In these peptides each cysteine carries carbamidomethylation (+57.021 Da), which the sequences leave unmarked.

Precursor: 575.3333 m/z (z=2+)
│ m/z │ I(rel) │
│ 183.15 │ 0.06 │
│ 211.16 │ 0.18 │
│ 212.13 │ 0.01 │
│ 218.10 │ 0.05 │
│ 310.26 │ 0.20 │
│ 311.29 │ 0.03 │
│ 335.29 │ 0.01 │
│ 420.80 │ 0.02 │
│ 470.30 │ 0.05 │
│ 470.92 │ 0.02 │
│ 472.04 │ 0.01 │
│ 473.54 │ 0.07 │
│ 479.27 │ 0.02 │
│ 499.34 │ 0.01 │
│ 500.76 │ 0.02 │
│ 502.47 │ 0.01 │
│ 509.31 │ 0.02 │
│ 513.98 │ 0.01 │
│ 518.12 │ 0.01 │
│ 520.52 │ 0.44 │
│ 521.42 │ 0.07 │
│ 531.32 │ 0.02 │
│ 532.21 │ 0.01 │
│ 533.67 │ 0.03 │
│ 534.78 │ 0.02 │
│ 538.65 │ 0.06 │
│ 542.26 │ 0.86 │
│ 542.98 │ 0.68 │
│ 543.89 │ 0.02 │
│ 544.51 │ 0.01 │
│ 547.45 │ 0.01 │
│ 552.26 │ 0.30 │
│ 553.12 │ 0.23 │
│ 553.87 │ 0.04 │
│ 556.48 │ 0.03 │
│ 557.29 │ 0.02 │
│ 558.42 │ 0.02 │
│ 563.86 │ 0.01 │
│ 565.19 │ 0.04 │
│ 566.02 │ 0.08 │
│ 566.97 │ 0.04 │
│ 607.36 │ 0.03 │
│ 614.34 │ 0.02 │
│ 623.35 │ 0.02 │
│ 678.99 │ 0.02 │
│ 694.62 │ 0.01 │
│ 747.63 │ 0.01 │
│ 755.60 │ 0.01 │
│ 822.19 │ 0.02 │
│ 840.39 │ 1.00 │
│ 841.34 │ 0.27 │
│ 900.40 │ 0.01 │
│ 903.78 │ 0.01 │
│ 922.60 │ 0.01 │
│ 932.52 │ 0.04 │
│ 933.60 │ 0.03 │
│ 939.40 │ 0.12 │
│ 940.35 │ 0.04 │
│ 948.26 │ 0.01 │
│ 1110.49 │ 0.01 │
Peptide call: PLVPEAPIDAK, probability 0.99
Formula: C53H88N12O16 | Theoretical neutral mass: 1148.6441 Da | Precursor mass error: +6.9 ppm | Explained intensity: 38% | Source protein: Carbohydrate-binding module family 48 protein (M408DRAFT_129432, A0A0C3A7M0) | Residues: 160-170 | Species: Serendipita vermifera | Measured neutral mass: 1148.652 Da | Cleavage: one end was not made by the enzyme
Identified fragments: 218.10 [y2] | 840.39 [y8] | 420.80 [y8++] | 939.40 [y9] | 470.30 [y9++] | 211.16 [b2] | 310.26 [b3] | 607.36 [b6] | 932.52 [b9] | 183.15 [a2] | 841.34 [y8 M+1] | 933.60 [b9 M+1] | 940.35 [y9 M+1]

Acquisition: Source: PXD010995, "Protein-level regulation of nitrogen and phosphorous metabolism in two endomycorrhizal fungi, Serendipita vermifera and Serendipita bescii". Organism: Serendipita vermifera MAFF 305830. Experimental condition: method: 2D LC-MS/MS, LTQ Orbitrap. Proteins were cut into peptides with trypsin. Fragment masses are of low resolution, good to about 0.5 m/z.